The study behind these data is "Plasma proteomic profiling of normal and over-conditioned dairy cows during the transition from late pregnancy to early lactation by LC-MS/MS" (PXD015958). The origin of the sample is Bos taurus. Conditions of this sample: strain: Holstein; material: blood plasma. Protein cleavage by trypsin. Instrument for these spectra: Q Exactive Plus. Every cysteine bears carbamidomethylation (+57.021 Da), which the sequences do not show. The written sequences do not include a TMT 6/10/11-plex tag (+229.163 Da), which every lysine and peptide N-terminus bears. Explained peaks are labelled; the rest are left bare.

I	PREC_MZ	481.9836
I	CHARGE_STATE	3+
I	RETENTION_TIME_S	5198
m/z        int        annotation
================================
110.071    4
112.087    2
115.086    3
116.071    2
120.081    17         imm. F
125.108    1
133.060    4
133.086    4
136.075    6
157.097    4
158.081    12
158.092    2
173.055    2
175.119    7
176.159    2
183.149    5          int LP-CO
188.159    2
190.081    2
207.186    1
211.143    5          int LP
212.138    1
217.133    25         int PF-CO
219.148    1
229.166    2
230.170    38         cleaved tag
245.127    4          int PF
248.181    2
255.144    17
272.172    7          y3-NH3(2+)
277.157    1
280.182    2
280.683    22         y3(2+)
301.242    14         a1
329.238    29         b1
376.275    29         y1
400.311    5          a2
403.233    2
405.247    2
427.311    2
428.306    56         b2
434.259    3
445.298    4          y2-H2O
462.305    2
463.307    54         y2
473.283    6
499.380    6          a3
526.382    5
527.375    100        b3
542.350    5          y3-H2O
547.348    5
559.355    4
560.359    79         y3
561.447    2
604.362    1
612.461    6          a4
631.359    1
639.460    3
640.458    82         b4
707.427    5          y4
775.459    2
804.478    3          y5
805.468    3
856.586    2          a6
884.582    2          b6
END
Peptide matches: {"VVVLPFPSK": "secure"}
Modifications: only the fixed ones; Calculated monoisotopic mass: 1442.9267 Da; Bond coverage: 8 of 8; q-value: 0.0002; Neutral mass: 1442.929 Da; Order taken from the database: none